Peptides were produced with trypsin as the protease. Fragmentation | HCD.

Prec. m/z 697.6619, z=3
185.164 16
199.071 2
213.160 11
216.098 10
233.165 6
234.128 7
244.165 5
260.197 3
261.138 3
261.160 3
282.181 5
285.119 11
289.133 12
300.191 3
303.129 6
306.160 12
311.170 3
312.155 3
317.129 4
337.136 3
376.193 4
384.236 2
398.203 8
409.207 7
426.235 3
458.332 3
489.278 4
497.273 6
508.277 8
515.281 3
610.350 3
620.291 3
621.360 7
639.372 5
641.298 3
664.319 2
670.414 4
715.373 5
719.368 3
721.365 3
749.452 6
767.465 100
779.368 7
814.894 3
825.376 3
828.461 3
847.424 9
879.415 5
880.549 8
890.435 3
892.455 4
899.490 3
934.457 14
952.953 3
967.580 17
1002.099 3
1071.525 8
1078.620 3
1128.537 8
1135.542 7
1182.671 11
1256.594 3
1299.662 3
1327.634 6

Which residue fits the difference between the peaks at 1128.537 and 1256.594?
Here the gap is 128.057, a match for glutamine (Q) with its residue mass of 128.059.

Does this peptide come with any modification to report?
Negative.

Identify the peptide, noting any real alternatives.
WFEGMLAQGHSGATEISNR
Assignment confidence: firm
Alternative assignments: -

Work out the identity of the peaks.
306.160  a2
376.193  y3
489.278  y4
620.291  y12-NH3 2+
664.319  y13 2+
719.368  y6
814.894  y16 2+
847.424  y8
879.415  y17 2+
934.457  y9
952.953  y18 2+
1071.525  y10
1128.537  y11
1256.594  y12
1327.634  y13
Apparently also in the isolation window: VLSQSIPPDVVLK (2+, m/z 697.92): b2 213.160, y2 260.197, b3 300.191, y4 458.332, b5 515.281, y6 670.414, y7 767.465, y8 880.549, y9 967.580, y11 1182.671